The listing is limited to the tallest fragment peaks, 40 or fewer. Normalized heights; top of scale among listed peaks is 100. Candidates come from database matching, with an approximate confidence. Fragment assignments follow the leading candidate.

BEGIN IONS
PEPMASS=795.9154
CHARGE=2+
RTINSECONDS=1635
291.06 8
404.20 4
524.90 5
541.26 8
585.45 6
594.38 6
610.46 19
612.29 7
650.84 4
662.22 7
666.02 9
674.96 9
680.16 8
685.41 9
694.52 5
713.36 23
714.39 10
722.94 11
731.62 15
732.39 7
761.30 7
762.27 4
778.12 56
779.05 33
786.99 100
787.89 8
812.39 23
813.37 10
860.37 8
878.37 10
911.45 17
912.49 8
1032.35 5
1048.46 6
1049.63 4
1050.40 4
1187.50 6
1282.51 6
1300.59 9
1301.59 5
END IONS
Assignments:
291.06 → y3 +SGK
404.20 → y4 +I
541.26 → y5 +H
612.29 → y6 +A
713.36 → y7 +T
812.39 → y8 +V
911.45 → y9 +V
1048.46 → y10 +H
524.90 → y10(2+)
610.46 → y12(2+) +NG
674.96 → y13(2+) +E
731.62 → y14(2+) +L
680.16 → b6
878.37 → b8 +VV
1050.40 → b10 +TA
1187.50 → b11 +H
1300.59 → b12 +I
650.84 → b12(2+)
666.02 → y13-18(2+)
662.22 → b6-18
761.30 → b7-18
860.37 → b8-18
1032.35 → b10-18
1282.51 → b12-18
685.41 → b13-18(2+)
786.99 → p-18(2+)
714.39 → y7+i
813.37 → y8+i
912.49 → y9+i
1049.63 → y10+i
1301.59 → b12+i
Ranking: {"ELENGHVVTAHISGK": "confident, 99%"}
Modifications: none
Calculated monoisotopic mass: 1589.8162 Da
Precursor error: +0.0 ppm
Share of listed intensity explained: 73%
Bond coverage: 11 of 14
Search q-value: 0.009
Neutral mass: 1589.816 Da

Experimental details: Nanoluc translated in vitro in the PURE system with tRNA array templates; protein digested and peptides analysed by LC-MS/MS on an LTQ Orbitrap Velos. Recorded for this sample: material: in vitro translated Nanoluc protein. Digestion was done with trypsin. Instrument = LTQ Orbitrap Velos; fragmentation = CID. Expect fragment mass errors of up to 0.5 m/z.